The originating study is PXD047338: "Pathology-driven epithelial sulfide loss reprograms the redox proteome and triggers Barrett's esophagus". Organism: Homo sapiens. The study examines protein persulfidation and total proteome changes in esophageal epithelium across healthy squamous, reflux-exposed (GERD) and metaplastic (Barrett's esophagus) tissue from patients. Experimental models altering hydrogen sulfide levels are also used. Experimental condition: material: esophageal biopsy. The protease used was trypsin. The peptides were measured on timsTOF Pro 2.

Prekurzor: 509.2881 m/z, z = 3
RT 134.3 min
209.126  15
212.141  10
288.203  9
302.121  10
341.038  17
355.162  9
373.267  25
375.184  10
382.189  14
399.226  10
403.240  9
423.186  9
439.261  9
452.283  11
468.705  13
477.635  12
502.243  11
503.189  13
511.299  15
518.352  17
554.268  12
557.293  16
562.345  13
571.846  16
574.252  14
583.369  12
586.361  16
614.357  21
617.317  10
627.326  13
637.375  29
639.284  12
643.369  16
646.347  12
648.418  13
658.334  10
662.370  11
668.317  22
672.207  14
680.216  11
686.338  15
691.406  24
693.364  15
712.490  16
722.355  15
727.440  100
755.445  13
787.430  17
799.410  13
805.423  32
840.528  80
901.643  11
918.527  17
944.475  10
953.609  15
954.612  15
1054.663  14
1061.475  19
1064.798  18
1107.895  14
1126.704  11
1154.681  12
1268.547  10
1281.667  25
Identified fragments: a6 = 658.33, b6-18 = 668.32, b6 = 686.34, y7 = 727.44, b7 = 799.41, y8 = 840.53, y9 = 953.61, y9+i = 954.61
Top hit: M(ox)APWALLSPGVLVR [possible]